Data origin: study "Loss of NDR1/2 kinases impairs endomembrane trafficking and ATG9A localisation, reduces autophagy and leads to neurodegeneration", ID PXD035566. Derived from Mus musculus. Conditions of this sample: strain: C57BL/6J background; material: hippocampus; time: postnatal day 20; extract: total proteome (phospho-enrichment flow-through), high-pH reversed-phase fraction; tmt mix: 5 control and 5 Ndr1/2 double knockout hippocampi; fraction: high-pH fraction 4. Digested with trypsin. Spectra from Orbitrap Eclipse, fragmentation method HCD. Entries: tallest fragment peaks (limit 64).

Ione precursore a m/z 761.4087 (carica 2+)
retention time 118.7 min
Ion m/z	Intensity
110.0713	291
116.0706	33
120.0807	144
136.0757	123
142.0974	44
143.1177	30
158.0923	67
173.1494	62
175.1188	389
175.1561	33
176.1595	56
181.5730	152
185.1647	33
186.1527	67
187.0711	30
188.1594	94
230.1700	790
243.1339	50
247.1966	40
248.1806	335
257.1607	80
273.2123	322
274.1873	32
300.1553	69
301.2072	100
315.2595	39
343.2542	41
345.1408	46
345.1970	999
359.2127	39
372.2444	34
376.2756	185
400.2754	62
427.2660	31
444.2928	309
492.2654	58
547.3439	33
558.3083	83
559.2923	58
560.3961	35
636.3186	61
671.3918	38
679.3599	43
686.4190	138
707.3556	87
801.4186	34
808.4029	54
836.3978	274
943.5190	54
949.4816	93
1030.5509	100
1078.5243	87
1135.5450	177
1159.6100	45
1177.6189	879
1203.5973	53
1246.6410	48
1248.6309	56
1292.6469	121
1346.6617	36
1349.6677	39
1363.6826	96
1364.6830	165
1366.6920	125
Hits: {"(tmt)-N(deam)FSGAELEGLVR": "99%"}
Molecular formula: C64[13C]4H109N16[15N]O22 | Calculated monoisotopic mass: 1520.8038 Da | Precursor error: -0.6 ppm | Matched intensity: 62% | Source protein: Vesicle-fusing ATPase (Nsf, P46460) | Protein positions: 435-446 | Species: Mus musculus | Precursor neutral mass: 1520.803 Da | Order not fixed by the main ion series: none
Peak assignments:
- y1, 175.1188
- y2, 274.1873
- y4, 444.2928
- y6, 686.4190
- y9, 943.5190
- y10, 1030.5509
- y11, 1177.6189
- b1, 345.1970
- b2, 492.2654
- b4, 636.3186
- b5, 707.3556
- b6, 836.3978
- b7, 949.4816
- b8, 1078.5243
- b9, 1135.5450
- b10, 1248.6309
- y1-NH3, 158.0923
- y2-NH3, 257.1607
- y4-NH3, 427.2660
- y11-H2O, 1159.6100
- a5, 679.3599
- a6, 808.4029
- EG internal, 187.0711
- EL internal, 243.1339
- LEG internal, 300.1553
- SGAE internal, 345.1408
- F immonium, 120.0807
- tag ion, 230.1700